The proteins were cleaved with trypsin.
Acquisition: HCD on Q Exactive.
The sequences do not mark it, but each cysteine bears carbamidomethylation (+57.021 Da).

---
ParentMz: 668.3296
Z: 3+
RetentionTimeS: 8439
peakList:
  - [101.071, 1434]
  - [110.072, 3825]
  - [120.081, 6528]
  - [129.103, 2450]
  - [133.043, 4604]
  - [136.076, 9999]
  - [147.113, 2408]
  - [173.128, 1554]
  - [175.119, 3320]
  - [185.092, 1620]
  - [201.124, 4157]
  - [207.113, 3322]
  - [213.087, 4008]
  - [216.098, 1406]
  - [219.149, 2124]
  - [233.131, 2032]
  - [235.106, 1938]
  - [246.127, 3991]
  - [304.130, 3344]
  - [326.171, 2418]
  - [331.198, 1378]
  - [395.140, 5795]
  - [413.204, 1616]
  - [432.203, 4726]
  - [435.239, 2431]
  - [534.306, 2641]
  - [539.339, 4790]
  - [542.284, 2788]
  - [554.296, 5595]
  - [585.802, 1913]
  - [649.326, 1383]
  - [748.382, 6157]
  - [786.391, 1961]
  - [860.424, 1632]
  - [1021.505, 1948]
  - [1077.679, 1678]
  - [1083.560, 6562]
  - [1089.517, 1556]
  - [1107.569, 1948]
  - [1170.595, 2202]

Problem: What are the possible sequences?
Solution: YACLPDLSPSLHDVPYR (99%)

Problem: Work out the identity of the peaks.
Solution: 110.072 = imm. H, 133.043 = imm. C(cam), 136.076 = imm. Y, 173.128 = internal-LS-CO, 175.119 = y1, 185.092 = internal-SP, 201.124 = internal-LS, 207.113 = a2, 213.087 = internal-PD, 235.106 = b2, 326.171 = internal-LPD, 395.140 = b3, 413.204 = internal-PDLS, 435.239 = y3, 534.306 = y4, 542.284 = y9 2+, 585.802 = y10 2+, 649.326 = y5, 748.382 = y13 2+, 786.391 = y6, 1083.560 = y9, 1170.595 = y10

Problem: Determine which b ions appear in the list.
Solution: b2 and b3.

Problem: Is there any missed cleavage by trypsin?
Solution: Missed sites: 0.

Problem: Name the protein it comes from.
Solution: Glycogen debranching enzyme (AGL, A0A8V0ZQ64, Gallus gallus), residues 1051 to 1067.